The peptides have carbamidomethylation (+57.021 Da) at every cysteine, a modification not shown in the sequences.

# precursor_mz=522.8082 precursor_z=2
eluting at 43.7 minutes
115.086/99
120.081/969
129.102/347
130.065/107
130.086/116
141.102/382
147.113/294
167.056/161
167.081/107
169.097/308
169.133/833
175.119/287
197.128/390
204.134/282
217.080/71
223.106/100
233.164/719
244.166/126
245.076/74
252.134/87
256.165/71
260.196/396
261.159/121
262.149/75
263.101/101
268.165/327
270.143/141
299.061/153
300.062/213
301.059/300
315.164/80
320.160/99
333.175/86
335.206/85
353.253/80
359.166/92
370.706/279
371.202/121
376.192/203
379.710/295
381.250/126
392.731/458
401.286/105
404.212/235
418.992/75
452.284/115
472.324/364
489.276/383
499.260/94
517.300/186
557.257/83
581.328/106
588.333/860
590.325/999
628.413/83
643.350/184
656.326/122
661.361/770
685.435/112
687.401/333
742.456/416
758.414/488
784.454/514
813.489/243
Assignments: 147.113 is y1 +K | 204.134 is y2 +G | 333.175 is y3 +E | 404.212 is y4 +A | 517.300 is y5 +L | 588.333 is y6 +A | 687.401 is y7 +V | 784.454 is y8 +P | 392.731 is y8^2+ | 261.159 is b2 +LF | 129.102 is y1-H2O | 130.086 is y1-NH3 | 315.164 is y3-H2O | 233.164 is a2 | 256.165 is int ALA | 268.165 is int PVA | 381.250 is int PVAL | 452.284 is int PVALA | 581.328 is int PVALAE | 120.081 is immonium F
Best hit: LFPVALAEGK
ID confidence: high, 99%
Not ruled out: none found
Formula: C50H81N11O13 | Monoisotopic mass: 1043.6015 Da | Mass error: +0.3 ppm | Share of listed intensity explained: 38% | Measured neutral mass: 1043.602 Da | Order not fixed by the main ion series: L1-F2

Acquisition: Peptides were generated by digestion with trypsin. The mass spectrometer used was Q Exactive, with HCD as the fragmentation method.